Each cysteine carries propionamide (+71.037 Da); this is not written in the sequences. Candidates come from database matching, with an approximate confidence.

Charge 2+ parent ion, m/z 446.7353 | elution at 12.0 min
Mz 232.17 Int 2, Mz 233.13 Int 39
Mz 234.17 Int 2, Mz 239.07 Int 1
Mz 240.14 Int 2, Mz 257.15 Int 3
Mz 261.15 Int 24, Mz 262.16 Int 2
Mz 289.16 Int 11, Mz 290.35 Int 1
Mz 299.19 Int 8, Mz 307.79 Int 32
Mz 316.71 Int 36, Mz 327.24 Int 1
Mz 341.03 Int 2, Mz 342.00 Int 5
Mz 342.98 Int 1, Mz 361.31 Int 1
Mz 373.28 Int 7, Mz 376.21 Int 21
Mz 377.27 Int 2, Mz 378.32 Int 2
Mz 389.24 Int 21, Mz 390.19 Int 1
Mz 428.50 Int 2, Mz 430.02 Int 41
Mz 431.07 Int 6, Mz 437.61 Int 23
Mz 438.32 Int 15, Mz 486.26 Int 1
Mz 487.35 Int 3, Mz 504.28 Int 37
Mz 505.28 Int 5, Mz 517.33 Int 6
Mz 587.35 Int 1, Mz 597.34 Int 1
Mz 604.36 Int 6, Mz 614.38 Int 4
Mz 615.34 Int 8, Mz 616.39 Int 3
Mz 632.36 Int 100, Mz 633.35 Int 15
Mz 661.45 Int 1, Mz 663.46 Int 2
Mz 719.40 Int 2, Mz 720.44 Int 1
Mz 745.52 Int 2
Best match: FIQQSGGR (99%)
Matched intensity: 79% | Bond coverage: 6 of 7 | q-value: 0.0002 | Order not fixed by the main ion series: G7-R8
Identified fragments:
m/z 632.36: y6
m/z 233.13: a2
m/z 504.28: y5
m/z 316.71: y6^2+
m/z 307.79: y6-H2O^2+
m/z 261.15: b2
m/z 437.61: p-H2O^2+
m/z 376.21: y4
m/z 389.24: b3
m/z 633.35: y6 isotope
m/z 289.16: y3
m/z 615.34: y6-NH3
m/z 373.28: y7^2+
m/z 517.33: b4
m/z 604.36: b5
m/z 505.28: y5 isotope
m/z 614.38: y6-H2O
m/z 487.35: y5-NH3
m/z 616.39: y6-NH3 isotope
m/z 232.17: y2
m/z 745.52: y7
m/z 377.27: y4 isotope
m/z 390.19: b3 isotope

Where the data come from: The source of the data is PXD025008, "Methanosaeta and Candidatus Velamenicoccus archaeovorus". The sample: run type: fraction series; organism: Methanosaeta and Candidatus Velamenicoccus archaeovorus (enrichment culture); material: cells; medium: methanogenic medium with limonene as carbon source; extract: 10 000 S pellet (10kS cells); fraction: gel slice 04. The proteins underwent trypsin digestion. Precursors were fragmented using CID; instrument: LTQ Orbitrap Velos. Fragment masses are of low resolution, good to about 0.5 m/z.